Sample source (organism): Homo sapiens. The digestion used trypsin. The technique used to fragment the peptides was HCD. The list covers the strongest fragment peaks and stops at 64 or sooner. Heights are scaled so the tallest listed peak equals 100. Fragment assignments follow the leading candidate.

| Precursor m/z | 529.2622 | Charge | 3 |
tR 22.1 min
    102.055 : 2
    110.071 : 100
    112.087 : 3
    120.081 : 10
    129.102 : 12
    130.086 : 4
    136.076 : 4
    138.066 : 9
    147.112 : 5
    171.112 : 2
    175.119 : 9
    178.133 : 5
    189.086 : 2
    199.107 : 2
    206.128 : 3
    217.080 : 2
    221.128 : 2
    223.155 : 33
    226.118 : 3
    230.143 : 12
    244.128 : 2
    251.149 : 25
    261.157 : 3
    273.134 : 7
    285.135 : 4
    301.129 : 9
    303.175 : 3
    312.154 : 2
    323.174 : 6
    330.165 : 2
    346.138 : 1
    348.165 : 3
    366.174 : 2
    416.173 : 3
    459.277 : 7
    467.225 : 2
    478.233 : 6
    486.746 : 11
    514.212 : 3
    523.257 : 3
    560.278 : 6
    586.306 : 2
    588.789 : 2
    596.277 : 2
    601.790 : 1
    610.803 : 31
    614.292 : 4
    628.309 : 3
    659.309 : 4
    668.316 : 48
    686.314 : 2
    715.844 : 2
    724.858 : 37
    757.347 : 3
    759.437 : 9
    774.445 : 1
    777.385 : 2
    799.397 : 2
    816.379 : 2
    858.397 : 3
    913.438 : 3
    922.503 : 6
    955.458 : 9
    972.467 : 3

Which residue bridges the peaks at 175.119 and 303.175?
The gap comes to 128.056. The residue that fits is glutamine (Q), residue mass 128.059.

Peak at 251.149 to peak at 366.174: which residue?
The residue matching the gap of 115.025 is aspartate (D), residue mass 115.027.

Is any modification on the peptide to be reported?
None to report.

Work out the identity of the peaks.
y1 = 175.119, y2 = 303.175, y3 = 459.277, y3++ = 230.143, y5++ = 323.174, y8++ = 486.746, y9++ = 560.278, y10++ = 610.803, y11++ = 668.316, y12++ = 724.858, b2 = 251.149, b3 = 366.174, b4 = 467.225, b5 = 614.292, y5-NH3 = 628.309, y7-NH3 = 858.397, y8-NH3 = 955.458, y8-NH3++ = 478.233, y11-H2O++ = 659.309, b3-H2O = 348.165, b5-H2O = 596.277, a2 = 223.155, precursor-H2O+++ = 523.257, PT-CO internal = 171.112, DT-CO internal = 189.086, PT internal = 199.107, DT internal = 217.080, LDT-H2O internal = 312.154, LDT internal = 330.165, PTEAD internal = 514.212, immonium E = 102.055, immonium H = 110.071, immonium R-NH3 = 112.087, immonium F = 120.081

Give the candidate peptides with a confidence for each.
HLDTFPTEADRQR (prob. 0.99)

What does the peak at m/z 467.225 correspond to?
Identity of m/z 467.225: b4 - the first 4 residues (HLDT), charge 1+.

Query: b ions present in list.
b2, b3, b4 and b5.

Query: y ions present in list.
y1, y2, y3, y5, y8, y9, y10, y11 and y12.